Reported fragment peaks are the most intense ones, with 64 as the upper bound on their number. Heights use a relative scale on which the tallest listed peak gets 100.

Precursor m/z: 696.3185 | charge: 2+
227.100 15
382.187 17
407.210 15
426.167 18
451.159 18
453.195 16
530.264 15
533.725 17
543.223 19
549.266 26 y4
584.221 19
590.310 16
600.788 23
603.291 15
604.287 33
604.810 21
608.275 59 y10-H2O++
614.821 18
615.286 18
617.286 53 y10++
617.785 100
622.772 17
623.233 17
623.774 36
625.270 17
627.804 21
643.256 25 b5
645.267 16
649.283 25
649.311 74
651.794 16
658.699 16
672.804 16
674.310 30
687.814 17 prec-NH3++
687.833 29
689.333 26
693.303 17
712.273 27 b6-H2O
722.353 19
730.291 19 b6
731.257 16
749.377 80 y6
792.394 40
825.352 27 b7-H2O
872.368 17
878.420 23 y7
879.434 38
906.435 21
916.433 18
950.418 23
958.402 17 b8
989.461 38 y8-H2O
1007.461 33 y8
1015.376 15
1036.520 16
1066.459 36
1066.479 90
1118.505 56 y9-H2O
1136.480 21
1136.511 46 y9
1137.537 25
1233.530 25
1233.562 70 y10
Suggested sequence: (+57.02)-TPEEESIDWTK
Estimated probability: 0.90
PTMs: carbamidomethylation on the N-terminus | Formula: C60H90N14O24 | Calculated mass: 1390.6252 Da | Intensity explained: 34% | Protein: Vesicular integral-membrane protein VIP36 (Lman2, Q9DBH5) | Position in protein: 283-293 | Species: Mus musculus | Stretches of unproven order: W9-K11

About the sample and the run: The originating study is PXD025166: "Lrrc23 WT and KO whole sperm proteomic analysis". Sample origin: Mus musculus. Sample details: material: sperm; genotype: wild type; extract: urea lysate, trypsin digest. The protease here was trypsin. The spectra were recorded on timsTOF Pro.